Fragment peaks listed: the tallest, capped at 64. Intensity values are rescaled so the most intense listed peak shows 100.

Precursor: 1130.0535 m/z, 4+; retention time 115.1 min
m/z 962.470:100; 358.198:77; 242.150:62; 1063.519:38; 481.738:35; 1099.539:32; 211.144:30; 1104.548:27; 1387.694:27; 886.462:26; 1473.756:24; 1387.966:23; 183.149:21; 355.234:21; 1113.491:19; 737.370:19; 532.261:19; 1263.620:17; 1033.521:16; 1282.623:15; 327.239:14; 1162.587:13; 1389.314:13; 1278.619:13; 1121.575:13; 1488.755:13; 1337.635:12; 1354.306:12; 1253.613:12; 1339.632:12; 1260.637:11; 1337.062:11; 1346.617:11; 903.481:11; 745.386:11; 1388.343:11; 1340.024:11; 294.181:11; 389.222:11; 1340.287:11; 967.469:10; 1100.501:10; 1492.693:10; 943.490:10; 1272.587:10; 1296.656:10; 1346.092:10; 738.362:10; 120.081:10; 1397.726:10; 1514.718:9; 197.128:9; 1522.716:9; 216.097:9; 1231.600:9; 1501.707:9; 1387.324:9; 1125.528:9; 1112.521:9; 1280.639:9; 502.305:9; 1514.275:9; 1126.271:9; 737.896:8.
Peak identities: 120.081 = immonium F | 242.150 = b3+ | 327.239 = a4+ | 355.234 = b4+ | 481.738 = y8++ | 502.305 = b5+ | 532.261 = y9++ | 745.386 = b8+ | 962.470 = y8+ | 1063.519 = y9+ | 1162.587 = y10+ | 1263.620 = y11+ | 1473.756 = y13+
Sequence: GALIFGDAPNNMQQFHNQDIFHDLAFTPLTVTPQGEYNVR picked at isotope +1
Match probability: 0.50
Alternatives: GALIFGDAPN[Deamidated]NMQQFHNQDIFHDLAFTPLTVTPQGEYNVR (confidence 0.10); GALIFGDAPNN[Deamidated]MQQFHNQDIFHDLAFTPLTVTPQGEYNVR (confidence 0.10); GALIFGDAPNNMQQFHN[Deamidated]QDIFHDLAFTPLTVTPQGEYNVR (confidence 0.10); something unlisted (confidence 0.20)

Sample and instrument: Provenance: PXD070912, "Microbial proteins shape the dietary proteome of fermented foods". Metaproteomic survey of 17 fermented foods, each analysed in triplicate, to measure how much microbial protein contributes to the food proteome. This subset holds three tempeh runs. Sample conditions: material: tempeh; extract: SDS lysate, S-Trap tryptic peptides. Proteolysis: trypsin. Mass spectrometer Orbitrap Exploris 480, fragmentation HCD.